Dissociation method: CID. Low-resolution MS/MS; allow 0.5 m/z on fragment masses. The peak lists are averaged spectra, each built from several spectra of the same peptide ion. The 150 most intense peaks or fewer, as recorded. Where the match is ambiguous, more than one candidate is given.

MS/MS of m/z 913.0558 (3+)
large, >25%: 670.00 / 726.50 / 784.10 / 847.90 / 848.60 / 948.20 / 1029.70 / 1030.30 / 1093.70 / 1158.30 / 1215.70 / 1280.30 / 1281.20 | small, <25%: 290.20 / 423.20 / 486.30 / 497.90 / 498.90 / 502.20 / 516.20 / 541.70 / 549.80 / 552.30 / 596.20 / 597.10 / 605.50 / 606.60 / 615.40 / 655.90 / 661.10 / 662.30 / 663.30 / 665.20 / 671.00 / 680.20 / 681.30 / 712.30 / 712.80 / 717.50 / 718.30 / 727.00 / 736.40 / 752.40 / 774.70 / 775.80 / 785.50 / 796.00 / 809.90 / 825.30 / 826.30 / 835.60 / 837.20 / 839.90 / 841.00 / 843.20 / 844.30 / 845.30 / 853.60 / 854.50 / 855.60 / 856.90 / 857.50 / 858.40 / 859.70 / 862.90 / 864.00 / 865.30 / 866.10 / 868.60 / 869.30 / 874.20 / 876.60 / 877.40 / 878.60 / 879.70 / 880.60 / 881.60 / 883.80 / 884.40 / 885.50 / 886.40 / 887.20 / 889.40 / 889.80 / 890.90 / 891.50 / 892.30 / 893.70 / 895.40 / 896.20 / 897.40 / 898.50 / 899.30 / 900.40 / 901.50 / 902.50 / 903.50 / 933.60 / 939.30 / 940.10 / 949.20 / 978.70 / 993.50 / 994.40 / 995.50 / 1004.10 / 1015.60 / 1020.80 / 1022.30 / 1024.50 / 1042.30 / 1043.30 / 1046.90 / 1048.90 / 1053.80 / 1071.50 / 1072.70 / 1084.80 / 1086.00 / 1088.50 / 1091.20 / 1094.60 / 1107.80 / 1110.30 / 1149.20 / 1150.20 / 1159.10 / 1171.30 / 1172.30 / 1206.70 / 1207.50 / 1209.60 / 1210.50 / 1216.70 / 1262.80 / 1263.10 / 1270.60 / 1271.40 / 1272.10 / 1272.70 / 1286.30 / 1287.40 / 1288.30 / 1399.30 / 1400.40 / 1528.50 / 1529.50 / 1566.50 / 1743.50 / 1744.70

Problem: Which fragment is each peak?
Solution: 423.20 (y3) | 680.20 (y5) | 843.20 (y6) | 1042.30 (y8) | 1171.30 (y9) | 1286.30 (y10) | 1528.50 (y12) | 486.30 (b4) | 752.40 (b6) | 865.30 (b7) | 994.40 (b8) | 497.90 (b8++) | 1209.60 (b10) | 605.50 (b10++) | 670.00 (b11++) | 726.50 (b12++) | 784.10 (b13++) | 848.60 (b14++) | 948.20 (b16++) | 1029.70 (b17++) | 1093.70 (b18++) | 1158.30 (b19++) | 1215.70 (b20++) | 1280.30 (b21++) | 1271.40 (b21-H2O++ or b21-NH3++) | 681.30 (y5 iso1) | 844.30 (y6 iso1) | 995.50 (b8 iso1) | 1043.30 (y8 iso1) | 1172.30 (y9 iso1) | 1210.50 (b10 iso1) | 1287.40 (y10 iso1) | 1529.50 (y12 iso1)

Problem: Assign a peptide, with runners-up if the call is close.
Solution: TDRLEHLESQELDEQAYQEDEC[+57.0215]
ID confidence: very high

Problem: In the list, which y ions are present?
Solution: y3, y5, y6, y8, y9, y10 and y12.

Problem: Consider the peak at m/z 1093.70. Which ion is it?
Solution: m/z 1093.70 is assigned as b18++, that is, the first 18 residues (TDRLEHLESQELDEQAYQ), charge 2+.

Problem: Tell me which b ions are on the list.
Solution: b4, b6, b7, b8, b10, b11, b12, b13, b14, b16, b17, b18, b19, b20 and b21.